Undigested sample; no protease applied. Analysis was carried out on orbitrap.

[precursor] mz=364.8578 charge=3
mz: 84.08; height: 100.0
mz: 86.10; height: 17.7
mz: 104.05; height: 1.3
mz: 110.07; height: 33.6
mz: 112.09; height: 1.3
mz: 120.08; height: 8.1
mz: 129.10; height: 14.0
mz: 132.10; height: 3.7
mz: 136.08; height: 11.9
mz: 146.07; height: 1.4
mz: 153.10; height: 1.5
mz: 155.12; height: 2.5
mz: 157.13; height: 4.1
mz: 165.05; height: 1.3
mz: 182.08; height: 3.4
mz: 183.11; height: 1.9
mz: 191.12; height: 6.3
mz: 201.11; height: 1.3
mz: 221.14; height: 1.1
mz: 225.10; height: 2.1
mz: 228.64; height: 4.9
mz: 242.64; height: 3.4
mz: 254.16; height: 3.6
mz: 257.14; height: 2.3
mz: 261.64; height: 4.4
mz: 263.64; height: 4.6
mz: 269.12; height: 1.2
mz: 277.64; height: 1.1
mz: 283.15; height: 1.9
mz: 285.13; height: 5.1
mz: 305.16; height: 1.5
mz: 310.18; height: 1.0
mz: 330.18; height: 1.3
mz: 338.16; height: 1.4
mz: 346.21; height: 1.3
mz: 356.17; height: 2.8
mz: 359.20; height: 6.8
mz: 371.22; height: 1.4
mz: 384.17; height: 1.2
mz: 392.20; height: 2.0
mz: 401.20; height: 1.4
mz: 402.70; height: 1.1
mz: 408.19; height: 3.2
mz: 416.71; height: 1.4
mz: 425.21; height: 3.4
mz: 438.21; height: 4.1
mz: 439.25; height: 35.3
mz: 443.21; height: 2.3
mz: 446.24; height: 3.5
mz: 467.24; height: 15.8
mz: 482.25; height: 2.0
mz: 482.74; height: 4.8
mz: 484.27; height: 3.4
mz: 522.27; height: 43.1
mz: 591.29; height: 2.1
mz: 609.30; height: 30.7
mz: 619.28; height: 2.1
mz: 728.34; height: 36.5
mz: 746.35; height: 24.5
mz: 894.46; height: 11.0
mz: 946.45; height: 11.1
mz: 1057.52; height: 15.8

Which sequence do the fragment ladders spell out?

Precursor: m/z 364.8578; charge: 3+; neutral mass: 1091.552 Da.

y series | from C-terminus | start H2O + H+ (19.018):
y1 182.08: +163.06 = Y
y2 269.12: +87.04 = S
y3 425.21: +156.09 = R
y4 522.27: +97.06 = P
y5 609.30: +87.03 = S
y6 746.35: +137.05 = H
Going from the last y ion to the whole peptide (MH+): 346.21 = unidentified residues

Partial sequence: [gap 346.21]HSPRSY.

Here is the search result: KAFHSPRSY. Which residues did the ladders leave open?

The gap of 346.21 is KAF, calculated 346.200.
Total: 1091.551 Da calculated, 1091.552 Da from the precursor.

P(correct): 99%
Fragment assignments:
84.08 immonium K-NH3
110.07 immonium H
112.09 immonium R-NH3
120.08 immonium F
136.08 immonium Y
182.08 y1
183.11 b2-NH3
225.10 internal-HS
242.64 b4(2+)
254.16 internal-PR
257.14 internal-FH-CO
261.64 y4(2+)
269.12 y2
277.64 b5-NH3(2+)
285.13 internal-FH
305.16 y5(2+)
330.18 b3-NH3
356.17 internal-AFH
408.19 y3-NH3
425.21 y3
438.21 y7-H2O(2+)
443.21 internal-AFHS
467.24 b4-NH3
482.74 y8(2+)
484.27 b4
522.27 y4
591.29 y5-H2O
609.30 y5
728.34 y6-H2O
746.35 y6
894.46 b8-NH3
946.45 y8-H2O